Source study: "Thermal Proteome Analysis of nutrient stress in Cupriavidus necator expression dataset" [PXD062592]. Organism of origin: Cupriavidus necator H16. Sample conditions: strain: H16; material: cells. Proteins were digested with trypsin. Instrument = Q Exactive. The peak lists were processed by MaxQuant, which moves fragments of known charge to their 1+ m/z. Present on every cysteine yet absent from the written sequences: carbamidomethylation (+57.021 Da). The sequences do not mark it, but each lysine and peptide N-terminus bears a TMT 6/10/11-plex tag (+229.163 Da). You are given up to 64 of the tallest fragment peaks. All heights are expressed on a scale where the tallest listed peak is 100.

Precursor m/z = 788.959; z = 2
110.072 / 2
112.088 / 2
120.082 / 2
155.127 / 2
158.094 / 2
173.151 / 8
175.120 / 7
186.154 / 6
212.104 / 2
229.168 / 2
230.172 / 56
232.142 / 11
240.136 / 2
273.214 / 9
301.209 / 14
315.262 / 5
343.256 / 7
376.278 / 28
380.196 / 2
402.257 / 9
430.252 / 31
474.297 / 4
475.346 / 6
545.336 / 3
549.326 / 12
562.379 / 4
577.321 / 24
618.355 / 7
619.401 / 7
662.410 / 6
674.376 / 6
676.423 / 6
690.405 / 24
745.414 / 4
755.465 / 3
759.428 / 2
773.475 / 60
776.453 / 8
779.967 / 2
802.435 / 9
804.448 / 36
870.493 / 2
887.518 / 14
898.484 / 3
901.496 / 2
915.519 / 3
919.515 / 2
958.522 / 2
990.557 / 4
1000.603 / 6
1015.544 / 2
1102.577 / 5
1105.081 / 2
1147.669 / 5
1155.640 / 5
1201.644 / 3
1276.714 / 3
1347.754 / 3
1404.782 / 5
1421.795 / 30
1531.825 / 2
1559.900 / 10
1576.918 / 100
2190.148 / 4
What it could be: {"AEFLNPGGSVK": "high, 99%"}
Modifications: only the fixed ones
Monoisotopic mass: 1575.9026 Da
Share of listed intensity explained: 75%
Backbone bonds with an ion: 10 of 10
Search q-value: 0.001
Protein's organism: Cupriavidus necator
Precursor neutral mass: 1575.903 Da
Ion assignments:
120.082	immonium F
212.104	internal-NP
230.172	whole tag
273.214	a1
301.209	b1
376.278	y1
402.257	a2
430.252	b2
475.346	y2
549.326	a3
562.379	y3
577.321	b3
619.401	y4
662.410	a4
676.423	y5
690.405	b4
755.465	y6-H2O
773.475	y6
776.453	a5
804.448	b5
870.493	y7-NH3
887.518	y7
901.496	b6
958.522	b7
1000.603	y8
1015.544	b8
1102.577	b9
1147.669	y9
1201.644	b10
1276.714	y10
1576.918	p